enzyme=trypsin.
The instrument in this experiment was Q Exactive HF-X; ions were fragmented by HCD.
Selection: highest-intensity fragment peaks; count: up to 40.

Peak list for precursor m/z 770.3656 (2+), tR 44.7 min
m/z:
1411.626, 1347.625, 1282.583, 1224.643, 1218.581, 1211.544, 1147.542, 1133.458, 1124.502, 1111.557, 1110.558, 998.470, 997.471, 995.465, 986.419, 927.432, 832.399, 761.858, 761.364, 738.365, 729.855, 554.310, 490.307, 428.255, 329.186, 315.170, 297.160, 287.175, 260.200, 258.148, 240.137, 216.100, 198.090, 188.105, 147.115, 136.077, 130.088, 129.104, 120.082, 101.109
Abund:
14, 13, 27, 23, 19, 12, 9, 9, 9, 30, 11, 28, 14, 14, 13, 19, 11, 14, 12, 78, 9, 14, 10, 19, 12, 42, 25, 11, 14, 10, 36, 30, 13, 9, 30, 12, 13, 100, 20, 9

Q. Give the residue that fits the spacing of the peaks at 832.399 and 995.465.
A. For a gap of 163.066, the match is tyrosine (Y), with residue mass 163.063.

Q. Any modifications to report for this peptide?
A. Yes. Reportable: oxidation on M9.

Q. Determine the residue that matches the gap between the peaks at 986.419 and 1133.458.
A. The observed gap, 147.039, agrees with the residue mass of methionine (M) with oxidation, 147.035.

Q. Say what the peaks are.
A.
147.115 y1
260.200 y2
554.310 y4
832.399 y6
995.465 y7
1124.502 y8
1211.544 y9
1282.583 y10
1411.626 y11
258.148 b2
329.186 b3
986.419 b8
1133.458 b9
129.104 y1-H2O
130.088 y1-NH3
490.307 y4-CH4SO
1147.542 y9-CH4SO
1218.581 y10-CH4SO
1347.625 y11-CH4SO
240.137 b2-H2O
101.109 a1
738.365 precursor-CH4SO^2
761.364 precursor-H2O^2
761.858 precursor-NH3^2
120.082 imm. F
136.077 imm. Y

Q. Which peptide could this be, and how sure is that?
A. KEASEYYDM(+15.99)FLK
Certainty: 99%
Apparently also in the isolation window: NTVIIATSNAGFSDK [z=2] - b2 216.100, b3 315.170, b4 428.255, y10 997.471, y11 1110.558